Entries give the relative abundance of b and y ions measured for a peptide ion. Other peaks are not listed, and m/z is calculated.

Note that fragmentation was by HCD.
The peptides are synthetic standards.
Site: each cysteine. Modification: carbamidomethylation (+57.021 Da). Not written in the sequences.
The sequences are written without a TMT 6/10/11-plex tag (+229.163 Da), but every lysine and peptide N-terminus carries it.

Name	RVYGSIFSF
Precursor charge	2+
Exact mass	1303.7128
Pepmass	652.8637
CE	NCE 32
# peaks
[166.086, 42] (y1),
[253.118, 75] (y2),
[353.216, 3] (b4 2+),
[386.271, 7] (b1),
[396.732, 31] (b5 2+),
[400.187, 9] (y3),
[453.274, 56] (b6 2+),
[485.340, 3] (b2),
[526.808, 100] (b7 2+),
[570.324, 72] (b8 2+),
[648.403, 4] (b3),
[705.424, 3] (b4),
[792.457, 19] (b5),
[905.541, 41] (b6),
[1052.609, 22] (b7),
[1139.641, 6] (b8)

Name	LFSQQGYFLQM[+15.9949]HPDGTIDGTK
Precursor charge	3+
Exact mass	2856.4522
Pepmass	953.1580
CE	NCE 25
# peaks
[376.276, 25] (y1),
[534.345, 75] (y3),
[890.493, 25] (b6),
[920.525, 25] (y7),
[1132.605, 100] (y9)

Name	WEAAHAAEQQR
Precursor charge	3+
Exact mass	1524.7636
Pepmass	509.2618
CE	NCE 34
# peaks
[175.119, 14] (y1),
[303.178, 2] (y2),
[412.716, 46] (b5 2+),
[416.250, 5] (b1),
[420.210, 19] (y7 2+),
[431.236, 11] (y3),
[448.235, 17] (b6 2+),
[455.728, 2] (y8 2+),
[483.753, 8] (b7 2+),
[545.292, 21] (b2),
[548.275, 6] (b8 2+),
[560.279, 14] (y4),
[612.304, 3] (b9 2+),
[616.329, 38] (b3),
[631.316, 52] (y5),
[676.333, 2] (b10 2+),
[687.366, 100] (b4),
[702.353, 64] (y6),
[824.425, 3] (b5),
[839.412, 6] (y7)

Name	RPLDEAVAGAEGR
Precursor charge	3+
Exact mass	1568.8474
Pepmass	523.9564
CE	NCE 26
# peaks
[175.119, 6] (y1),
[232.140, 48] (y2),
[280.643, 1] (y6 2+),
[356.221, 81] (b4 2+),
[420.742, 26] (b5 2+),
[432.220, 2] (y4),
[456.261, 14] (b6 2+),
[489.242, 17] (y5),
[505.795, 28] (b7 2+),
[541.314, 24] (b8 2+),
[560.279, 30] (y6),
[569.825, 8] (b9 2+),
[605.343, 22] (b10 2+),
[659.347, 8] (y7),
[669.864, 100] (b11 2+),
[698.375, 11] (b12 2+),
[730.384, 11] (y8),
[859.427, 34] (y9),
[911.515, 2] (b6),
[1010.583, 1] (b7)

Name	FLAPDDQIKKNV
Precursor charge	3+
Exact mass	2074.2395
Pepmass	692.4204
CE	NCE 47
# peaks
[377.239, 100] (b1),
[473.826, 1] (y4 2+),
[490.323, 59] (b2),
[530.368, 1] (y5 2+),
[561.360, 34] (b3),
[589.387, 11] (y3),
[594.397, 4] (y6 2+),
[651.911, 2] (y7 2+),
[743.937, 1] (b9 2+),
[757.951, 3] (y9 2+),
[773.440, 6] (b5),
[888.466, 10] (b6),
[946.645, 4] (y4),
[1016.525, 4] (b7),
[1129.609, 2] (b8)

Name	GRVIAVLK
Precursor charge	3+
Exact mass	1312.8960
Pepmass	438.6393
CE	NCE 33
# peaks
[222.150, 38] (b2 2+),
[245.184, 7] (y2 2+),
[271.684, 7] (b3 2+),
[294.718, 2] (y3 2+),
[328.226, 14] (b4 2+),
[363.745, 23] (b5 2+),
[376.276, 75] (y1),
[413.279, 25] (b6 2+),
[443.293, 3] (b2),
[469.821, 18] (b7 2+),
[489.360, 100] (y2),
[514.363, 2] (y7 2+),
[542.361, 2] (b3),
[588.428, 36] (y3),
[659.465, 32] (y4),
[726.482, 6] (b5),
[772.549, 6] (y5),
[825.551, 6] (b6),
[871.618, 4] (y6),
[938.635, 4] (b7)

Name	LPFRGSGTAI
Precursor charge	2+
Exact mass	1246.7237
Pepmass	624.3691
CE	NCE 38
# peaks
[132.102, 14] (y1),
[203.139, 19] (y2),
[304.187, 1] (y3),
[343.254, 100] (b1),
[400.753, 3] (b5 2+),
[440.307, 3] (b2),
[444.269, 3] (b6 2+),
[453.246, 1] (y9 2+),
[472.779, 4] (b7 2+),
[523.303, 13] (b8 2+),
[558.822, 19] (b9 2+),
[587.375, 10] (b3),
[661.363, 2] (y7),
[808.431, 2] (y8),
[905.484, 63] (y9),
[1045.599, 2] (b8)

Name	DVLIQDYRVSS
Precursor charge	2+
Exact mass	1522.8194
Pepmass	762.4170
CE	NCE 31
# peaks
[193.082, 3] (y2),
[292.150, 1] (y3),
[345.197, 29] (b1),
[444.266, 21] (b2),
[448.251, 3] (y4),
[557.350, 26] (b3),
[611.315, 100] (y5),
[616.845, 13] (b8 2+),
[666.380, 3] (b9 2+),
[670.434, 15] (b4),
[709.896, 5] (b10 2+),
[726.342, 2] (y6),
[798.492, 5] (b5),
[854.400, 3] (y7),
[913.519, 37] (b6),
[967.484, 3] (y8),
[1076.583, 1] (b7),
[1080.568, 4] (y9),
[1179.637, 4] (y10)

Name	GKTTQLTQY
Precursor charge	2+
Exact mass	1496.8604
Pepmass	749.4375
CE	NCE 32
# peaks
[182.081, 4] (y1),
[287.192, 3] (b1),
[310.140, 10] (y2),
[411.187, 5] (y3),
[423.776, 13] (b4 2+),
[487.805, 90] (b5 2+),
[544.347, 79] (b6 2+),
[594.871, 100] (b7 2+),
[644.450, 6] (b2),
[658.901, 81] (b8 2+),
[745.497, 6] (b3),
[846.545, 9] (b4),
[974.604, 34] (b5),
[1087.688, 26] (b6),
[1188.735, 19] (b7)

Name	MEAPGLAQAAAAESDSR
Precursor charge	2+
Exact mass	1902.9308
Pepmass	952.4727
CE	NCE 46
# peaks
[175.119, 32] (y1),
[262.151, 100] (y2),
[361.211, 56] (b1),
[377.178, 2] (y3),
[464.210, 8] (y4),
[490.253, 80] (b2),
[561.290, 31] (b3),
[593.253, 2] (y5),
[658.343, 4] (b4),
[664.290, 2] (y6),
[715.365, 34] (b5),
[735.327, 2] (y7),
[806.364, 3] (y8),
[828.449, 16] (b6),
[877.401, 3] (y9),
[899.486, 9] (b7),
[1005.460, 1] (y10),
[1027.544, 2] (b8),
[1076.497, 1] (y11),
[1343.655, 2] (y14)

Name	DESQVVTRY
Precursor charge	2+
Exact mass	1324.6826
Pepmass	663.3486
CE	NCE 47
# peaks
[182.081, 2] (y1),
[338.182, 6] (y2),
[345.197, 28] (b1),
[439.230, 4] (y3),
[474.240, 29] (b2),
[538.298, 4] (y4),
[561.272, 43] (b3),
[572.812, 2] (b8 2+),
[637.367, 3] (y5),
[689.330, 100] (b4),
[765.425, 2] (y6),
[788.399, 26] (b5),
[852.457, 6] (y7),
[887.467, 5] (b6),
[981.500, 10] (y8)

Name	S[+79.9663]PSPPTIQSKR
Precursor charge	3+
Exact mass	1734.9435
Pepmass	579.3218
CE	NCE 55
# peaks
[175.119, 100] (y1),
[397.169, 40] (b1),
[481.303, 5] (y6 2+),
[529.830, 25] (y7 2+),
[532.377, 8] (y2),
[578.356, 21] (y8 2+),
[619.409, 7] (y3),
[747.467, 8] (y4),
[860.552, 10] (y5),
[961.599, 9] (y6),
[1058.652, 31] (y7),
[1155.705, 8] (y8),
[1242.737, 7] (y9)